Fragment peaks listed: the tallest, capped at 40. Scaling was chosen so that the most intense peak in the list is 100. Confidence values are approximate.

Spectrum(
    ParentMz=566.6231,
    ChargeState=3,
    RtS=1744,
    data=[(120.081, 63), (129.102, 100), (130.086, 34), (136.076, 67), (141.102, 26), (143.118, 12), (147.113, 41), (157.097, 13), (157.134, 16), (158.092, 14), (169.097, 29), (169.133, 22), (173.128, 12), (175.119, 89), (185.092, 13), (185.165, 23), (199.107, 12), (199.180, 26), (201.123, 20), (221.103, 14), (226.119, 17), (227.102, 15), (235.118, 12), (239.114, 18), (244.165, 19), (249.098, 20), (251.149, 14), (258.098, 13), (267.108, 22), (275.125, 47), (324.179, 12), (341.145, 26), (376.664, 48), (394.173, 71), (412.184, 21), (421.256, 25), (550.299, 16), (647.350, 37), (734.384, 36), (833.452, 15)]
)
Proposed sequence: HHHPAGDLVSPEFVR, probability 0.99
PTMs: none
Precursor mass error: +2.4 ppm
Cleavages seen: 9 of 14
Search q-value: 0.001
Protein: Plastocyanin-like domain-containing protein (NIDE3937, D8P7X5)
Protein positions: 950-964
Observed mass: 1696.847 Da
Residues the ladder does not order: P4-D7, F13-V14
Peak assignments: 175.119 [y1], 394.173 [b3-H2O], 120.081 [immonium F], 376.664 [b7++], 275.125 [b2], 647.350 [y5], 734.384 [y6], 169.097 [PA internal], 141.102 [PA-CO internal], 341.145 [PAGD internal], 421.256 [y3], 412.184 [b3], 226.119 [PAG internal], 550.299 [y4], 833.452 [y7], 227.102 [PE internal], 158.092 [y1-NH3], 157.097 [SP-CO internal], 185.092 [SP internal], 199.107 [PE-CO internal], 235.118 [HP internal], 324.179 [y5++]

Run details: Proteolysis was carried out with trypsin. Data were collected with HCD fragmentation on Q Exactive Plus.